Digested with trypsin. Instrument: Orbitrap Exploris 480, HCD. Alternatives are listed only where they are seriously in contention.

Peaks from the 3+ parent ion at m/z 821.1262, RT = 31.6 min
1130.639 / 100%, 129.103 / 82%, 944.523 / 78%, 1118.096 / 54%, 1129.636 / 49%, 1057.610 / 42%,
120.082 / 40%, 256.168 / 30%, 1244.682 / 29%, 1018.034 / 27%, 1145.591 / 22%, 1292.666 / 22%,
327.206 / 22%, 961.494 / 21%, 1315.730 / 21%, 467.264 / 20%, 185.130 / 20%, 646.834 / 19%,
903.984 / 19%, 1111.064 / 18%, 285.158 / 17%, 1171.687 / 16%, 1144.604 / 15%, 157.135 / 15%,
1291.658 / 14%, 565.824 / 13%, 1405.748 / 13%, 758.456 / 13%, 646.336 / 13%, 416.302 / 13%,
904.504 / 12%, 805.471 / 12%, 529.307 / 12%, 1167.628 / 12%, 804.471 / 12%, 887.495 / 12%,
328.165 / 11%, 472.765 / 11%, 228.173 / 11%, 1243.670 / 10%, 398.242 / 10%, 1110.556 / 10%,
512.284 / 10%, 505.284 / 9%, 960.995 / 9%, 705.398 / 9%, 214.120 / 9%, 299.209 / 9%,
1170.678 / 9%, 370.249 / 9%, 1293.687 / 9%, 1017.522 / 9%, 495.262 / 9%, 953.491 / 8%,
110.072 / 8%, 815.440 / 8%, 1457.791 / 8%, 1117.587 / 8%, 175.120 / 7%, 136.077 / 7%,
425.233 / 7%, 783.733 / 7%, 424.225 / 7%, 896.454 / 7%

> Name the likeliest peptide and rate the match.
KVSILDSGETNFLIGEQVDKIR (90%)

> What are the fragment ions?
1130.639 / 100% n/a, 129.103 / 82% n/a, 944.523 / 78% y8, 1118.096 / 54% n/a, 1129.636 / 49% n/a, 1057.610 / 42% y9,
120.082 / 40% imm(F), 256.168 / 30% n/a, 1244.682 / 29% n/a, 1018.034 / 27% n/a, 1145.591 / 22% n/a, 1292.666 / 22% n/a,
327.206 / 22% n/a, 961.494 / 21% y17++ isotope, 1315.730 / 21% n/a, 467.264 / 20% n/a, 185.130 / 20% n/a, 646.834 / 19% b12++ isotope,
903.984 / 19% n/a, 1111.064 / 18% n/a, 285.158 / 17% n/a, 1171.687 / 16% n/a, 1144.604 / 15% b11, 157.135 / 15% n/a,
1291.658 / 14% b12, 565.824 / 13% n/a, 1405.748 / 13% n/a, 758.456 / 13% y6, 646.336 / 13% b12++, 416.302 / 13% y3,
904.504 / 12% n/a, 805.471 / 12% n/a, 529.307 / 12% y9++, 1167.628 / 12% n/a, 804.471 / 12% n/a, 887.495 / 12% y7,
328.165 / 11% n/a, 472.765 / 11% y8++, 228.173 / 11% b2, 1243.670 / 10% n/a, 398.242 / 10% n/a, 1110.556 / 10% n/a,
512.284 / 10% n/a, 505.284 / 9% n/a, 960.995 / 9% y17++, 705.398 / 9% n/a, 214.120 / 9% n/a, 299.209 / 9% n/a,
1170.678 / 9% y10, 370.249 / 9% n/a, 1293.687 / 9% n/a, 1017.522 / 9% y18++, 495.262 / 9% n/a, 953.491 / 8% n/a,
110.072 / 8% n/a, 815.440 / 8% p-NH3+++, 1457.791 / 8% n/a, 1117.587 / 8% y20++, 175.120 / 7% y1, 136.077 / 7% n/a,
425.233 / 7% n/a, 783.733 / 7% n/a, 424.225 / 7% n/a, 896.454 / 7% n/a
Probable co-eluting peptide: AIAAANPEVVSIVAMGK (2+, m/z 820.96): b2 185.130, b3 256.168, b4 327.206, b5 398.242, y5 505.284, b6 512.284, y7 705.398, y8 804.471, y11 1129.636